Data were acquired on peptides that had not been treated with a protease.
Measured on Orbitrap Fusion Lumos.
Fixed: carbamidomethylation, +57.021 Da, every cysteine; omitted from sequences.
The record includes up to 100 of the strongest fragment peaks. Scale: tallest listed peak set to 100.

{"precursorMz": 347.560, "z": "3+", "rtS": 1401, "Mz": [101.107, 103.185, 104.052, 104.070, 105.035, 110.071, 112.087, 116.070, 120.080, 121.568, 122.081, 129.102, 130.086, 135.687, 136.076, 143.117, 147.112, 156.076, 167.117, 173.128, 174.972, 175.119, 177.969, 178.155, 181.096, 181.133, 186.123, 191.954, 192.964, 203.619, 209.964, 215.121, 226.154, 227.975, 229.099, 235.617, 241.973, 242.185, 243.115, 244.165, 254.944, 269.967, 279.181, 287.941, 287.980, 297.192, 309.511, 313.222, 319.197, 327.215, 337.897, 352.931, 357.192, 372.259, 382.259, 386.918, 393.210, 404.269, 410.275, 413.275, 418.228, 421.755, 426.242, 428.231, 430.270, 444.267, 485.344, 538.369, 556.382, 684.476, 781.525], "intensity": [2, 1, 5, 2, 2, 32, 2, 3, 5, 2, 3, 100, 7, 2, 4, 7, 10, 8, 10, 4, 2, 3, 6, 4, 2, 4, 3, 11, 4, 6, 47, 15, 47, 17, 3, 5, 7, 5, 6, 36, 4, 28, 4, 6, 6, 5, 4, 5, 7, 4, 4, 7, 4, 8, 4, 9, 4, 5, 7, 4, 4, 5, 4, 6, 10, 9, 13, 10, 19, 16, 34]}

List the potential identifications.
{"KMPKALKPK": "99%"}

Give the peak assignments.
101.107 a1, 104.052 M immonium, 121.568 b2-H2O(2+), 129.102 y1-H2O, 130.086 y1-NH3, 147.112 y1, 226.154 y2-H2O, 243.115 b2-NH3, 244.165 y2, 297.192 int. PKA, 313.222 int. KAL, 357.192 b3, 372.259 y3, 410.275 int. PKAL, 428.231 int. MPKA, 485.344 y4, 538.369 int. PKALK, 556.382 y5, 684.476 y6, 781.525 y7

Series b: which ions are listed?
b3.

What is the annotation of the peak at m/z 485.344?
The ion at m/z 485.344 is y4, corresponding to the last 4 residues (LKPK), charge 1+.

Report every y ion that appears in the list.
y1, y2, y3, y4, y5, y6 and y7.

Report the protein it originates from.
Ribosome production factor 2 homolog (RPF2, Q9H7B2), residues 241 to 249.